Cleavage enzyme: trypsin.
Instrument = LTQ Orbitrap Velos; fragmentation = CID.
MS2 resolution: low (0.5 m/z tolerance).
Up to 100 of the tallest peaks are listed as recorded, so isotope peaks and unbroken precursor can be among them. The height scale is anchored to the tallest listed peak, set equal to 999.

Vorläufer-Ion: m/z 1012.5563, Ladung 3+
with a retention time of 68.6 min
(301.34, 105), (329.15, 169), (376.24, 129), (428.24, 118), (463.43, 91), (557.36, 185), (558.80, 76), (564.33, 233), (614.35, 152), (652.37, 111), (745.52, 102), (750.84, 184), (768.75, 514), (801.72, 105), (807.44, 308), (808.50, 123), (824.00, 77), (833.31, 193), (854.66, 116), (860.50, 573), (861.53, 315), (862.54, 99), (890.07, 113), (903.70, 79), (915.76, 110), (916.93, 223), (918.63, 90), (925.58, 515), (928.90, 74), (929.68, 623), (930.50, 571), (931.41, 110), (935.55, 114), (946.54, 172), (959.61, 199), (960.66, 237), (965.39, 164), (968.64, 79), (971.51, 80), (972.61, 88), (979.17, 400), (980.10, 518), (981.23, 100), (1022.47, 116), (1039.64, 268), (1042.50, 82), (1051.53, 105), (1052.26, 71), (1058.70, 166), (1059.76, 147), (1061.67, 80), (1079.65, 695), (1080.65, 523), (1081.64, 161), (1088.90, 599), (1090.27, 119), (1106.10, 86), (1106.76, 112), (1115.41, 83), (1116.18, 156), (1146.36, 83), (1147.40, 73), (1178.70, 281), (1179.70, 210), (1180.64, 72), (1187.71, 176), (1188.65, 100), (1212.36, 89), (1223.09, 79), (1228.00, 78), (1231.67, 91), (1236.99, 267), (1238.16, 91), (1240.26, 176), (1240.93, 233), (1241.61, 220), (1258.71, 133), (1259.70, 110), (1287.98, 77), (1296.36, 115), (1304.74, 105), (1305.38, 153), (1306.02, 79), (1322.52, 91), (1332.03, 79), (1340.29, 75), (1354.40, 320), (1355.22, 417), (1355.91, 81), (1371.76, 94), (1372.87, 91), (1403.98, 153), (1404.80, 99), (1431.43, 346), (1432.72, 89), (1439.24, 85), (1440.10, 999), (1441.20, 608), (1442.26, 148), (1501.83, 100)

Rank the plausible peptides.
[TMT6plex]-VVEGMDVVEAIEK[TMT6plex]VGSQGGETSK[TMT6plex] [99%]

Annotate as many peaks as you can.
1079.65 y9, 929.68 b13++, 1088.90 y17++, 860.50 b6, 1080.65 y9 M+1, 768.75 y11++, 979.17 b14++, 1354.40 y22++, 861.53 b6 M+1, 807.44 y6, 1178.70 y10, 1236.99 b20++, 564.33 y3, 1179.70 y10 M+1, 959.61 b7, 833.31 y12++, 557.36 b3, 1240.26 y20++, 1187.71 b9, 1058.70 b8, 614.35 b4, 1258.71 b10, 376.24 y1, 808.50 y6 M+1, 1022.47 y8, 935.55 y7, 1259.70 b10 M+1, 1304.74 y21++, 301.34 a1, 745.52 b5, 1188.65 b9 M+1, 1371.76 b11, 1372.87 b11 M+1, 463.43 y2, 1146.36 y18++, 1115.41 b17++, 824.00 y12-H2O++

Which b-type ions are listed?
b3, b4, b5, b6, b7, b8, b9, b10, b11, b13, b14, b17 and b20.

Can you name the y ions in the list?
y1, y2, y3, y6, y7, y8, y9, y10, y11, y12, y17, y18, y20, y21 and y22.